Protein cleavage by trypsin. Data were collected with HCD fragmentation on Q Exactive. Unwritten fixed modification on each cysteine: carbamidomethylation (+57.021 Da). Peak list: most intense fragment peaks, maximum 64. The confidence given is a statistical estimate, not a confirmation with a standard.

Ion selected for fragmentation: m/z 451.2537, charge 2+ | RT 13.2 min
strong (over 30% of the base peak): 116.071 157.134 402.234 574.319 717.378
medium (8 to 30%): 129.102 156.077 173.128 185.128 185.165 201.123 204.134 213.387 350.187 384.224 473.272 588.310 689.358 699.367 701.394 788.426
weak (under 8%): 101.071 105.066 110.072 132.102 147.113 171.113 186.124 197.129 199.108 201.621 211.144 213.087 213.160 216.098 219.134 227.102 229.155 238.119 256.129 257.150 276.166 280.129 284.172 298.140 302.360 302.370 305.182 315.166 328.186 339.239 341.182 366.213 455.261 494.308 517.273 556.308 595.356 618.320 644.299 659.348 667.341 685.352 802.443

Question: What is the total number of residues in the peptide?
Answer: The peptide has 9 residues.

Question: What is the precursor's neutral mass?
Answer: The calculation (m/z − 1.00728) × 2 returns 900.493 Da.

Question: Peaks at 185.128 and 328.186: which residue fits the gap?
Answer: They sit 143.058 apart, and that matches glutamate (E) with methylation (residue mass 143.058).

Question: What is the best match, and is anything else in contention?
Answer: ALE(+14.02)TAPTGK (0.90)

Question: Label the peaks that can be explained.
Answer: 129.102 y1-H2O | 147.113 y1 | 157.134 a2 | 171.113 internal-PT-CO | 185.128 b2 | 186.124 y2-H2O | 199.108 internal-PT | 201.621 y4++ | 204.134 y2 | 229.155 internal-LE(+14.02)-CO | 238.119 internal-PTG-H2O | 256.129 internal-PTG | 257.150 internal-LE(+14.02) | 305.182 y3 | 328.186 b3 | 350.187 y7-H2O++ | 384.224 y4-H2O | 402.234 y4 | 455.261 y5-H2O | 473.272 y5 | 556.308 y6-H2O | 574.319 y6 | 699.367 y7-H2O | 717.378 y7

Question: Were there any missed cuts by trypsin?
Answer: Zero missed sites.

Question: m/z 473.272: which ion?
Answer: Assignment for m/z 473.272: y5, i.e. the last 5 residues (APTGK), charge 1+.